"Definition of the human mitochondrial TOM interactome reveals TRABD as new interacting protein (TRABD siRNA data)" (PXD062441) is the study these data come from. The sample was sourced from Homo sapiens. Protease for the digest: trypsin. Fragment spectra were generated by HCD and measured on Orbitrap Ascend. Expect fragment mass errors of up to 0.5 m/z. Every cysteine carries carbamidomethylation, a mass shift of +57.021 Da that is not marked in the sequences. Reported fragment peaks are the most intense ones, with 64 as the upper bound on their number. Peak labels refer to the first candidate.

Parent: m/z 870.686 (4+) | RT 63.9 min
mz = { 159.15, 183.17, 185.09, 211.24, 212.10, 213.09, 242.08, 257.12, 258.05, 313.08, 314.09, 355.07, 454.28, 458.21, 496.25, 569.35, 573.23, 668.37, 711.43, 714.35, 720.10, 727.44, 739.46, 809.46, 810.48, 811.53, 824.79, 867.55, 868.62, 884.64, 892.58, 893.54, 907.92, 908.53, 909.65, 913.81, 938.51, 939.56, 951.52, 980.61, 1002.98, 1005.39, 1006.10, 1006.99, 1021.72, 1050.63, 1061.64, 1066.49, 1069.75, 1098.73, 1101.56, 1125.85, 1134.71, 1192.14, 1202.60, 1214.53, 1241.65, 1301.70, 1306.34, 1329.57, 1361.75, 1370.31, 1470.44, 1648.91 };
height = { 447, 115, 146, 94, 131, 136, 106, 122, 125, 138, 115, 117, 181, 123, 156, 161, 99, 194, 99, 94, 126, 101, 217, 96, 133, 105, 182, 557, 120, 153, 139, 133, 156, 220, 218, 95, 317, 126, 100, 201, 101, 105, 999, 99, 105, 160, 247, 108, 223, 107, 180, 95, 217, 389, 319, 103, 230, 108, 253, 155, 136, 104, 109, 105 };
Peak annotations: 159.15 W immonium, 212.10 y2+, 313.08 b3-H2O+, 454.28 y4+, 569.35 y5+, 668.37 y6+, 720.10 y14++, 739.46 y7+, 810.48 y8+, 867.55 y9+, 868.62 y9+ iso1, 884.64 y17-H2O++, 938.51 y10+, 939.56 y10+ iso1, 951.52 y26+++, 980.61 y27+++ or b9-H2O+, 1006.10 y19++, 1021.72 b18++, 1050.63 y29+++, 1098.73 y31+++, 1101.56 y11+, 1134.71 y21++, 1192.14 y22++, 1202.60 y12+, 1241.65 y23++, 1301.70 y13+, 1306.34 y24++, 1370.31 y25++, 1470.44 y27++, 1648.91 y16+
Call: WSGPLSLQEVDEQPQHPLHVTYAGAAVDELGK(+8)
Confidence: very high
Mods: a heavy SILAC label on K32
Molecular formula: C149[13C]6H235N39[15N]2O50
Calculated mass: 3478.7248 Da
Bond coverage: 23 of 31
From protein: Phosphatidylethanolamine-binding protein 1 (PEBP1, P30086)
Species: Homo sapiens
Measured neutral mass: 3478.715 Da